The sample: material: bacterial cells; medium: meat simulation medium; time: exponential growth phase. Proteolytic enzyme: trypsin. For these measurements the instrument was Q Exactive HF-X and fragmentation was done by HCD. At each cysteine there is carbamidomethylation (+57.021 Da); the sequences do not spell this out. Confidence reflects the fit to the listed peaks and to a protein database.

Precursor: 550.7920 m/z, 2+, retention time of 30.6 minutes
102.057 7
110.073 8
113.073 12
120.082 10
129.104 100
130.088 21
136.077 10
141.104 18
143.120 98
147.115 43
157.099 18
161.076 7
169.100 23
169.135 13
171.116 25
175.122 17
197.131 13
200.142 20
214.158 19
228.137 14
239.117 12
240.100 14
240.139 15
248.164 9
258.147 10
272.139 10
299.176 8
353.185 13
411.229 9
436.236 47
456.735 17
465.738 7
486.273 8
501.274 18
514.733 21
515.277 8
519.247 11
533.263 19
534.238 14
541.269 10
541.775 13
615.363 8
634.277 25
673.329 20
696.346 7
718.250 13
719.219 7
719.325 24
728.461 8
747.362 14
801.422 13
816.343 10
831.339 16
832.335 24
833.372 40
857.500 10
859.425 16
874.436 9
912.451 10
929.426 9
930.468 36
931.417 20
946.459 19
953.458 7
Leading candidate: AVEKFDYTK (99%)
Calculated monoisotopic mass: 1099.5550 Da
Mass error: +13.1 ppm
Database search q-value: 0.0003
Precursor neutral mass: 1099.569 Da
Stretches of unproven order: F5-D6
Fragment ions: imm E (102.057), imm F (120.082), y1-H2O (129.104), y1-NH3 (130.088), imm Y (136.077), a2 (143.120), y1 (147.115), b2 (171.116), y2 (248.164), y3 (411.229), y7-H2O^2 (456.735), y7^2 (465.738), y8^2 (515.277), y5 (673.329), y6 (801.422), y7-H2O (912.451), y7 (930.468)